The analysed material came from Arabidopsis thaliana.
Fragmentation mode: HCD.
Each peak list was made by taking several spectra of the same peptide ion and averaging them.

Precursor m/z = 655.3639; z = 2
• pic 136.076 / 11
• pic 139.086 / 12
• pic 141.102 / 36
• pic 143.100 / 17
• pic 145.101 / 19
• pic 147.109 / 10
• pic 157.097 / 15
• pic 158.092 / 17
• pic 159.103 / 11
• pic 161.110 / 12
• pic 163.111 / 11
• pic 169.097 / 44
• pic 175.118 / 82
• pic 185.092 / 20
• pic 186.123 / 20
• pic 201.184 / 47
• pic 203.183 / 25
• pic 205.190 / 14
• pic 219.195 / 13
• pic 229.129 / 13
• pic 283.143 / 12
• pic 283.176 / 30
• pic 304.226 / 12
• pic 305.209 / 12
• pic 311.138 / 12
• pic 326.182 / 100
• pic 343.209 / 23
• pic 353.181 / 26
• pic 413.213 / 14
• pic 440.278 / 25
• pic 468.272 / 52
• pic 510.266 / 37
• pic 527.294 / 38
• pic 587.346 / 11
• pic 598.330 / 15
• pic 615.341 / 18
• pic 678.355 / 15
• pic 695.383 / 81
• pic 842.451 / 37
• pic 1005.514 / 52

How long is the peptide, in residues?
A total of 9 residues.

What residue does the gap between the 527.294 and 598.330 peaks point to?
A residue mass of 71.037, that of alanine (A), matches the observed gap of 71.036.

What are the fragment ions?
175.118 = y1 +R, 343.209 = y3 +PA, 527.294 = y5 +PS, 598.330 = y6 +A, 695.383 = y7 +P, 842.451 = y8 +F, 468.272 = b1 +(itraq8)-Y, 615.341 = b2 +F, 158.092 = y1-NH3, 229.129 = y2-NH3, 326.182 = y3-NH3, 413.213 = y4-NH3, 510.266 = y5-NH3, 678.355 = y7-NH3, 440.278 = a1, 587.346 = a2, 141.102 = int(PA-CO), 157.097 = int(PS-CO), 169.097 = int(PA), 185.092 = int(PS), 353.181 = int(PAPS), 136.076 = Imm-Y, 305.209 = whole tag

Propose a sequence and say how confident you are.
* (itraq8)-YFPAPSPAR: 0.99